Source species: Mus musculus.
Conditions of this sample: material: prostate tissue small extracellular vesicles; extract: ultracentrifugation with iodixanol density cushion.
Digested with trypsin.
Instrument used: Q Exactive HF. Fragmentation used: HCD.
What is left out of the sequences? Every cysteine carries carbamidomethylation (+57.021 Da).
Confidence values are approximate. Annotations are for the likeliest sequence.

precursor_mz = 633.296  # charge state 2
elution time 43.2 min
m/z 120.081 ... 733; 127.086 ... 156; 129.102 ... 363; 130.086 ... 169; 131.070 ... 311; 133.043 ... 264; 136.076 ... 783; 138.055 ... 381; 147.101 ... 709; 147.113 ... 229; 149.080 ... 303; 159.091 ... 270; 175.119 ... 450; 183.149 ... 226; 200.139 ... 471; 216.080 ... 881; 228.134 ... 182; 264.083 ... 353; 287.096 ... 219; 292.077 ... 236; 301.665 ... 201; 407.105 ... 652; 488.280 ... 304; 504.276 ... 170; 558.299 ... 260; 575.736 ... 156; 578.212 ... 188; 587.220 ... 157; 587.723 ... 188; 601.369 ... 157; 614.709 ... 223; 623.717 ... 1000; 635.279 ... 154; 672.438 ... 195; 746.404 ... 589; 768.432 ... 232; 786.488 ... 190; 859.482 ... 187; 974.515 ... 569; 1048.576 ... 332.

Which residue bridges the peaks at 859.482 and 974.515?
Difference 115.033, in line with aspartate (D) (residue mass 115.027).

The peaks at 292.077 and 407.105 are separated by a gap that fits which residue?
Between the peaks lies a gap of 115.028, matching aspartate (D), for which the residue mass is 115.027.

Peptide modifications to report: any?
No, none to report.

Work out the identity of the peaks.
b3+ 407.11
y6+ 746.40
y8+ 974.52
y1+ 175.12
a2+ 264.08
a1+ 133.04
b2+ 292.08
y7+ 859.48
y4+ 504.28

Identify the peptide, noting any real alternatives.
CMDILELSER (prob. 99%)